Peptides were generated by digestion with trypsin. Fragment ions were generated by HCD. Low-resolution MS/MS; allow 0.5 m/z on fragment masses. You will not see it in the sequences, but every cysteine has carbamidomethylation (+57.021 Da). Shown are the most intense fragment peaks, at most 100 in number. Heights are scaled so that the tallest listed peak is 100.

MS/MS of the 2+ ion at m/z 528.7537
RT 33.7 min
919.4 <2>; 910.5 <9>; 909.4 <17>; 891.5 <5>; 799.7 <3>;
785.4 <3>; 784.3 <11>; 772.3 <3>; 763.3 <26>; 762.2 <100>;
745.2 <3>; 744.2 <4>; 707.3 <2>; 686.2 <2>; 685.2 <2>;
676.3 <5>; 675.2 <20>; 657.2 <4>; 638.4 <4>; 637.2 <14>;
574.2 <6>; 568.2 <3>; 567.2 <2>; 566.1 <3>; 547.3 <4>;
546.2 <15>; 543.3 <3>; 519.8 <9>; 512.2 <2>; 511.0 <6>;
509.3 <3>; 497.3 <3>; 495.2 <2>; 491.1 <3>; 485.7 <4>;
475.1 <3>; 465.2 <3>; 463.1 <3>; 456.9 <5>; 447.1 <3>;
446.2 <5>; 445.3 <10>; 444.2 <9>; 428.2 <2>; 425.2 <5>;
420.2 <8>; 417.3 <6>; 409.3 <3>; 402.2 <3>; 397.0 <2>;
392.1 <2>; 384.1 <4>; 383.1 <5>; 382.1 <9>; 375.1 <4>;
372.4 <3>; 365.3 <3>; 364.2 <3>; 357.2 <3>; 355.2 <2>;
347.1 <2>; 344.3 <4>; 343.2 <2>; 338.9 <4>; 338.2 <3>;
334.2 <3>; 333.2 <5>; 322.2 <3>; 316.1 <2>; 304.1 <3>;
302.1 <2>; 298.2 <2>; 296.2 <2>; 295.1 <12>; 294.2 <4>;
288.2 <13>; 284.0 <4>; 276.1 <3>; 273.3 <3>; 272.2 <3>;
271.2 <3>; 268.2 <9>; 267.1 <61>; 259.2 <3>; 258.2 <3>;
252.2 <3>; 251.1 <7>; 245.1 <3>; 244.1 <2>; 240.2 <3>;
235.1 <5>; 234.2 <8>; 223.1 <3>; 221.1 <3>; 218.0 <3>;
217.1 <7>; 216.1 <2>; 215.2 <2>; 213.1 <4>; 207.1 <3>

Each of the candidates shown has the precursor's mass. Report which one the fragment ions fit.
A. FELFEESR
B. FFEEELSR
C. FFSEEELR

C, peptide FFSEEELR.

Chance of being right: 0.99
Assignments:
288.2 → y2
417.3 → y3
546.2 → y4
675.2 → y5
762.2 → y6
909.4 → y7
295.1 → b2
382.1 → b3
364.2 → b3-H2O
267.1 → a2
519.8 → parent-H2O++
547.3 → y4 isotope
676.3 → y5 isotope
763.3 → y6 isotope
910.5 → y7 isotope